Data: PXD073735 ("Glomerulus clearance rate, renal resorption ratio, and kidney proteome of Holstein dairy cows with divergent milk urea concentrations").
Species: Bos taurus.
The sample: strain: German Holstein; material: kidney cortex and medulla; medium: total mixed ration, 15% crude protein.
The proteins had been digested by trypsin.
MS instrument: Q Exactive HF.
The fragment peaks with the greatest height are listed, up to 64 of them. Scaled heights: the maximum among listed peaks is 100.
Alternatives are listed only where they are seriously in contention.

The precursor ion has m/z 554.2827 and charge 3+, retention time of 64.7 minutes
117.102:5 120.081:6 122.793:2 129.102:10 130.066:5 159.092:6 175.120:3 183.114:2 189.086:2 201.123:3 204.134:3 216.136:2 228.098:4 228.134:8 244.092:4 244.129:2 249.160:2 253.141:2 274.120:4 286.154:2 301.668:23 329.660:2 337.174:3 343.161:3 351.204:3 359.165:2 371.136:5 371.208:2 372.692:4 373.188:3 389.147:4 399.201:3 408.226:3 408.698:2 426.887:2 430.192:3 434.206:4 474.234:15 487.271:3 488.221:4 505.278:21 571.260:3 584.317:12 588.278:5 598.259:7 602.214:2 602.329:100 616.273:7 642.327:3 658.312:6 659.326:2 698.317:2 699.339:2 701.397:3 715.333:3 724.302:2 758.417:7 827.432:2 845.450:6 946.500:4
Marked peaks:
y2	204.134
y3	351.204
y4	408.226
y5	505.278
y5++	253.141
y6	602.329
y6++	301.668
y7	701.397
y8	758.417
y9	845.450
y10	946.500
b2	228.134
b3	343.161
b4	430.192
b5	616.273
b6	715.333
y1-H2O	129.102
y9-H2O	827.432
b5-H2O	598.259
b6-NH3	698.317
a5	588.278
VT-H2O internal	183.114
TS internal	189.086
VT internal	201.123
QD internal	244.092
SGV internal	244.129
SW internal	274.120
WV internal	286.154
DSW-H2O internal	371.136
SWV internal	373.188
DSW internal	389.147
PPGF internal	399.201
SWVT internal	474.234
imm. F	120.081
imm. W	159.092
Ranked matches:
- VQDSWVTSGVPPGFGK | firm, 99%
Mods: none | Formula: C76H113N19O23 | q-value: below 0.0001 | Organism: Bos taurus | Measured neutral mass: 1659.826 Da